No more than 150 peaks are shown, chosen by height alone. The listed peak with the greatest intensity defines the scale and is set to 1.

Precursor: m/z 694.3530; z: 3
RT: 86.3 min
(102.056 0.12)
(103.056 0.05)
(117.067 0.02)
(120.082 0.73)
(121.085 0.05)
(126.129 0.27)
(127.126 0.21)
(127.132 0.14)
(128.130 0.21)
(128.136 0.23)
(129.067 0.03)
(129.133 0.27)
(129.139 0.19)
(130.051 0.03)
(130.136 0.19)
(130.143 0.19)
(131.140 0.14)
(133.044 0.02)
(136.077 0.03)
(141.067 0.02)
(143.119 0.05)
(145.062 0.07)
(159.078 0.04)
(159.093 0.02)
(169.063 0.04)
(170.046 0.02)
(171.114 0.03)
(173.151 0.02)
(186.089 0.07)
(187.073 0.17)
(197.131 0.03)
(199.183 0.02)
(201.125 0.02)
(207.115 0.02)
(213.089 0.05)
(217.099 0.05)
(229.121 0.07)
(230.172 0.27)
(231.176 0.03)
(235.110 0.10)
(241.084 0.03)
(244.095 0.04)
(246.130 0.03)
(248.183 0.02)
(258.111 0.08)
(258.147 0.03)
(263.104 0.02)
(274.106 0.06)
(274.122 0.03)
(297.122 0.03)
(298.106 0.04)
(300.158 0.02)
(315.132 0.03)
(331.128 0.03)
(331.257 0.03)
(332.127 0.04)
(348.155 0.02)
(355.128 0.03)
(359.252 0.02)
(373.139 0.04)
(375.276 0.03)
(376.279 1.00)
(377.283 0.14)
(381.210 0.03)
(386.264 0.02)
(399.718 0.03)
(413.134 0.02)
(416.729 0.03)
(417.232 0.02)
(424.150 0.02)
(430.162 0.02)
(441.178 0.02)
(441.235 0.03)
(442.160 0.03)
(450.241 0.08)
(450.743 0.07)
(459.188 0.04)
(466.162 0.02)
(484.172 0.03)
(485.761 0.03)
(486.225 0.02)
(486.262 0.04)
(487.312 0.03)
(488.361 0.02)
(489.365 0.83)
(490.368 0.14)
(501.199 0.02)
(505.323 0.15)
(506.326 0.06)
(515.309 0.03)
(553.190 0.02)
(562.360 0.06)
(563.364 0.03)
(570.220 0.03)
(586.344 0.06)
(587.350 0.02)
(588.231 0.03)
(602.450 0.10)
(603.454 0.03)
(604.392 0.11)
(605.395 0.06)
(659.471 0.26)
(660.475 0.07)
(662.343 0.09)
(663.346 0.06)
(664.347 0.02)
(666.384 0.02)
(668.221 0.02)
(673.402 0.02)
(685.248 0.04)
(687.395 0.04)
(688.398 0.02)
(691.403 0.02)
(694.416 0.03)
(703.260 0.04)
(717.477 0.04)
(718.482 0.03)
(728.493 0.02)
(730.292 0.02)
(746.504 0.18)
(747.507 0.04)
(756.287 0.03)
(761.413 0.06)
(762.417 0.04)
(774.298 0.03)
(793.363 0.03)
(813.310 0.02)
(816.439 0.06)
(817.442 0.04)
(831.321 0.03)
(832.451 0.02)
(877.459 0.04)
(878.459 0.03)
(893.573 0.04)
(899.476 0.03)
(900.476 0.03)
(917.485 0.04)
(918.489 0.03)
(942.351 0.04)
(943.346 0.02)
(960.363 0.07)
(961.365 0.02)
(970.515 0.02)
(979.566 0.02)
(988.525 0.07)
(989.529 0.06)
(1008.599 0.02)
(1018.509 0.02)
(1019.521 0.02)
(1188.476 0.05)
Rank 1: SGEGQEDAGELDFSGLLK[+229.1629]
P(correct): 99%
Mods: a TMT 6/10/11-plex tag on K18
Calculated mass: 2080.0163 Da
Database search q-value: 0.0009
Labelled peaks: 376.279 y1+, 489.365 y2+, 602.450 y3+, 659.471 y4+, 746.504 y5+, 893.573 y6+, 1008.599 y7+, 145.062 b2+, 274.106 b3+, 331.128 b4+, 459.188 b5+, 588.231 b6+, 703.260 b7+, 774.298 b8+, 831.321 b9+, 960.363 b10+, 1188.476 b12+, 359.252 y1-NH3+, 728.493 y5-H2O+, 441.178 b5-H2O+, 442.160 b5-NH3+, 570.220 b6-H2O+, 685.248 b7-H2O+, 756.287 b8-H2O+, 813.310 b9-H2O+, 942.351 b10-H2O+, 117.067 a2+, 129.067 internal AG, 143.119 internal GL-CO, 159.078 internal GE-CO, 169.063 internal GE-H2O, 171.114 internal GL, 186.089 internal GQ, 187.073 internal GE, 201.125 internal LD-CO, 207.115 internal FS-CO, 217.099 internal FS-H2O, 229.121 internal LD, 235.110 internal FS, 244.095 internal GEG, 258.111 internal QE, 258.147 internal SGL, 263.104 internal DF, 297.122 internal EGQ-H2O, 300.158 internal GEL, 315.132 internal EGQ, 355.128 internal QED-H2O, 373.139 internal QED, 430.162 internal GQED, 102.056 imm. E, 120.082 imm. F, 230.172 tag ion, 126.129 reporter, 127.126 reporter, 127.132 reporter, 128.130 reporter, 128.136 reporter, 129.133 reporter, 129.139 reporter, 130.136 reporter, 130.143 reporter, 131.140 reporter, 121.085 imm. F isotope, 231.176 tag ion isotope, 377.283 y1+ isotope, 490.368 y2+ isotope, 603.454 y3+ isotope, 660.475 y4+ isotope, 747.507 y5+ isotope, 943.346 b10-H2O+ isotope, 961.365 b10+ isotope

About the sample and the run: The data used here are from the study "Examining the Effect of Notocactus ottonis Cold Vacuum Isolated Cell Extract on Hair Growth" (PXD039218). Enzyme used for proteolysis: trypsin. Instrument and fragmentation method: Q Exactive, HCD.